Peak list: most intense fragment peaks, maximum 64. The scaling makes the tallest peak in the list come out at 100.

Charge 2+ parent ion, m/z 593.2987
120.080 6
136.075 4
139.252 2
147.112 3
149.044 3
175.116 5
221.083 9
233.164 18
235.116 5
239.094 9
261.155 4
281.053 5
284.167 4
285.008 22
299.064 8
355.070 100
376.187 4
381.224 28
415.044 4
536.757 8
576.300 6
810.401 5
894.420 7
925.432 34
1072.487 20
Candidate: IFDDNSIPHK
Match confidence: near certain
Close rivals: none in contention
Modifications: none
Molecular formula: C53H80N14O17
Monoisotopic mass: 1184.5826 Da
Mass error: +0.2 ppm
Matched intensity: 43%
Backbone bonds with an ion: 6 of 9
Protein match: Eukaryotic initiation factor 4B (eIF4B, Q7PLL3)
Location: 68-77
Precursor neutral mass: 1184.583 Da
Order taken from the database: D4-I7
Peak assignments: 147.112: y1, 284.167: y2, 381.224: y3, 810.401: y7, 925.432: y8, 1072.487: y9, 536.757: y9(2+), 261.155: b2, 376.187: b3, 233.164: a2, 235.116: internal PH, 120.080: immonium F

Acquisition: In terms of species, the sample is from Drosophila melanogaster. The sample: strain: S2 cells; material: nuclear extract; extract: immunoprecipitation eluate. The sample was digested using trypsin. Acquisition was done on Orbitrap Fusion Lumos.